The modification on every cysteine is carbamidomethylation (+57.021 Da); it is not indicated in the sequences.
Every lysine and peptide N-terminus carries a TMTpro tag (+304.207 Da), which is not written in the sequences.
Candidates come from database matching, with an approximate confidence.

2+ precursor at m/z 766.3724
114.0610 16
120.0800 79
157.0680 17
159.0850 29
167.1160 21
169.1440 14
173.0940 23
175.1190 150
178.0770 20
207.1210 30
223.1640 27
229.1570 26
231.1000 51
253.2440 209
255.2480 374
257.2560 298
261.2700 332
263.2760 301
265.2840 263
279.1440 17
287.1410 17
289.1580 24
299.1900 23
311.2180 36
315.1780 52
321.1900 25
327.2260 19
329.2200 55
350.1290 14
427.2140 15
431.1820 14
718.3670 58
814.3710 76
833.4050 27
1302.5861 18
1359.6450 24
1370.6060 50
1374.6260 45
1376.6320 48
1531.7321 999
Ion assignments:
175.1190,y1 +R
718.3670,y6
833.4050,y7 +D
814.3710,b4
1531.7321,parent
120.0800,immonium F
Possible identities: {"CSFDTEEALR": "strong"}
Formula: C58[13C]7H103N15[15N]2O23S; Error: -0.4 ppm; Backbone bonds with an ion: 3 of 9; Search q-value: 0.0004; Neutral mass: 1530.730 Da

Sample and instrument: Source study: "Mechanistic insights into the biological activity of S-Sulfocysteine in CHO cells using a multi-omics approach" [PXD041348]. Species: Cricetulus griseus. Recorded for this sample: run type: fraction series; strain: CHO-K1 GS; material: cells; extract: tryptic peptides, high pH reversed-phase fraction; fraction: fraction 1. The peptides result from digestion with trypsin. Instrument for these spectra: timsTOF Pro.